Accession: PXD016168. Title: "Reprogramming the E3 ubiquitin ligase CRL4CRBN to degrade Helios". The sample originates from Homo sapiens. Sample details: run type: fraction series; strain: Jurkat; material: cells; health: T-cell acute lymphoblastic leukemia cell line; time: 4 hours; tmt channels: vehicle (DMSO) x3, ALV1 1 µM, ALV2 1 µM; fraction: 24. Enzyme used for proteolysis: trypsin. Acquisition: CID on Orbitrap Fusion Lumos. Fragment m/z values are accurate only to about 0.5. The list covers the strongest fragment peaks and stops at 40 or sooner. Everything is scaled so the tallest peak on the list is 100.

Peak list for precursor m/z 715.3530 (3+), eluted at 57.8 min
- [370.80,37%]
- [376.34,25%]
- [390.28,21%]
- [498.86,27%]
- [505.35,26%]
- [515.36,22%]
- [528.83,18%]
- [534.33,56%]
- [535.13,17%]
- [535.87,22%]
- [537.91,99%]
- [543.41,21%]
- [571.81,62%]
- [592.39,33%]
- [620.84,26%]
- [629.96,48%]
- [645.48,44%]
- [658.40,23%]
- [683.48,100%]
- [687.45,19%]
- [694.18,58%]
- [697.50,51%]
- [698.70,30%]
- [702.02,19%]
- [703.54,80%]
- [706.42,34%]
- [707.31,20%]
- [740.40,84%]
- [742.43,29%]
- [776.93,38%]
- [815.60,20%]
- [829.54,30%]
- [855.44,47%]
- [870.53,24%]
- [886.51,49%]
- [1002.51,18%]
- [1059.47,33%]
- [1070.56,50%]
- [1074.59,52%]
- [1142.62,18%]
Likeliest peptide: [TMT6plex]-C[Carbamidomethyl]PGPTSGPSPGTNLSGC[Carbamidomethyl]IR (confidence 90%)
PTMs: a TMT 6/10/11-plex tag on the N-terminus, carbamidomethylation on C1 and carbamidomethylation on C17
Monoisotopic mass: 2143.0353 Da
Mass error: +0.9 ppm
Explained intensity: 40%
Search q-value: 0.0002
Protein match: Inositol 1,4,5-triphosphate receptor associated 2 (IRAG2, Q12912)
Position in protein: 38-56
Peak labels: 390.28 -> b1, 505.35 -> y4, 528.83 -> y10-H2O^2+, 535.87 -> b9^2+, 537.91 -> y10^2+, 592.39 -> y5, 620.84 -> y12-H2O^2+, 629.96 -> y12^2+, 658.40 -> y13^2+, 687.45 -> y6-H2O, 702.02 -> y14^2+, 742.43 -> b5, 776.93 -> b14^2+, 829.54 -> y17^2+ or b6, 886.51 -> b7, 1070.56 -> b9, 1074.59 -> y10